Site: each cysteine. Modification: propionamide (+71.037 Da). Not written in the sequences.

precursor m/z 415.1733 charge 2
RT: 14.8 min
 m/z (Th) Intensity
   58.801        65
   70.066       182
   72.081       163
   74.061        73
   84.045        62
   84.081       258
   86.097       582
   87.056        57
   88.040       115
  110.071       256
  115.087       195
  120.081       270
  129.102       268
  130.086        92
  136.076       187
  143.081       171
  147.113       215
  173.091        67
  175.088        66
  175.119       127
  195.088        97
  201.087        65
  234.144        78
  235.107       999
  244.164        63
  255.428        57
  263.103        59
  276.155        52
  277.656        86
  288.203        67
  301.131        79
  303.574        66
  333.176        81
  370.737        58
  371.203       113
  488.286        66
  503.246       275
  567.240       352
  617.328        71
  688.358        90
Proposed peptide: DFSM[+15.9949]ADK, medium
Annotated peaks:
  84.08 immonium K-NH3
  88.04 a1
  120.08 immonium F
  129.10 y1-H2O
  130.09 y1-NH3
  147.11 y1
  235.11 a2
  263.10 b2
  333.18 y3
  503.25 y5-CH4SO
  567.24 y5

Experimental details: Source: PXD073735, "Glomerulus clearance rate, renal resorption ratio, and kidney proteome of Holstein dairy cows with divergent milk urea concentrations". The analysed material came from Bos taurus. Sample details: strain: German Holstein; material: kidney cortex and medulla; medium: total mixed ration, 15% crude protein. The proteins had been digested by trypsin. Data acquired on Q Exactive HF.